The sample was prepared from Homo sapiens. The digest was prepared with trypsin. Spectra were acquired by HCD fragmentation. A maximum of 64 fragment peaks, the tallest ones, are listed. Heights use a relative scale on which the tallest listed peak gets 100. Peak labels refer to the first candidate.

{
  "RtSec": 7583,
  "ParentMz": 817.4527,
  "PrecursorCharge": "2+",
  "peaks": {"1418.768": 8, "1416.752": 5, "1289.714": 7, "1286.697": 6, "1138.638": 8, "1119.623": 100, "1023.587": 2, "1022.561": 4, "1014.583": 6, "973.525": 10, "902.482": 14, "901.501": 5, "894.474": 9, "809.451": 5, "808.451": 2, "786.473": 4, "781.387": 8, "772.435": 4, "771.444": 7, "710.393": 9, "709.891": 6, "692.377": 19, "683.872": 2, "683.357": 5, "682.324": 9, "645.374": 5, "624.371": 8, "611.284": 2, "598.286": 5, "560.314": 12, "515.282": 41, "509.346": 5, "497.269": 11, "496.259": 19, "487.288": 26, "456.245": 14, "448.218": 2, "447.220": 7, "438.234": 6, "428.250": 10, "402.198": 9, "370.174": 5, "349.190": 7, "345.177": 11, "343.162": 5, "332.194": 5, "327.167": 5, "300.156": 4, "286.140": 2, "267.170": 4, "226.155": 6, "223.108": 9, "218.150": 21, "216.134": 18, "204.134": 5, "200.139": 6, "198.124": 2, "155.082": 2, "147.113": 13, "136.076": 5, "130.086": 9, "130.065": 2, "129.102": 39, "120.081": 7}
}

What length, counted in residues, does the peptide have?
The peptide is 15 residues long.

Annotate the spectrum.
mz,ion
147.113,y1 +K
218.150,y2 +A
349.190,y3 +M
496.259,y4 +F
611.284,y5 +D
682.324,y6 +A
781.387,y7 +V
894.474,y8 +L
1022.561,y9 +K
1119.623,y10 +P
560.314,y10²⁺
1289.714,y12 +GI
645.374,y12²⁺
1418.768,y13 +E
709.891,y13²⁺
216.134,b2 +SK
345.177,b3 +E
402.198,b4 +G
515.282,b5 +I
1138.638,b11
1416.752,b13 +FM
129.102,y1-H2O
130.086,y1-NH3
200.139,y2-H2O
198.124,b2-H2O
327.167,b3-H2O
497.269,b5-H2O
487.288,a5
808.451,prec-H2O²⁺
226.155,internal-PK
286.140,internal-VAD
300.156,internal-EGI
428.250,internal-KEGI
509.346,internal-PKLVA
624.371,internal-PKLVAD
120.081,imm F
710.393,y13²⁺ M+1

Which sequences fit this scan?
SKEGIPKLVADFMAK (very high, 99%)

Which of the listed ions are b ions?
b2, b3, b4, b5, b11 and b13.